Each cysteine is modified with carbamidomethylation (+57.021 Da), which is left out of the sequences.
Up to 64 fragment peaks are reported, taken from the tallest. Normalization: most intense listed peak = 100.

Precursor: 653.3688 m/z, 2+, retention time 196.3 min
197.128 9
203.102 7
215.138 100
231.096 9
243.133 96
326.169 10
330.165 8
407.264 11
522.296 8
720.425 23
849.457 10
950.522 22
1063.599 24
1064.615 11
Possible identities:
1) LELTEVVDFLK (confidence 99%)
Formula: C61H100N12O19
Mass error: +0.2 ppm
Intensity explained: 91%
Cleavages seen: 6 of 10
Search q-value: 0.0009
Neutral mass: 1304.723 Da
Order not fixed by the main ion series: L1-E2, F9-K11
Explained peaks:
mz,ion
215.138,a2
243.133,b2
1063.599,y9
720.425,y6
950.522,y8
407.264,y3
849.457,y7
231.096,internal TE
330.165,internal TEV
522.296,y4
203.102,internal TE-CO

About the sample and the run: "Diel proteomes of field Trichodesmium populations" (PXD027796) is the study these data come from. Experimental condition: organism: Trichodesmium; material: colonies of mixed morphology; setting: open ocean surface, subtropical Atlantic; extract: SDS protein extract, tryptic digest. Proteolysis was carried out with trypsin. Instrument of acquisition: Q Exactive HF.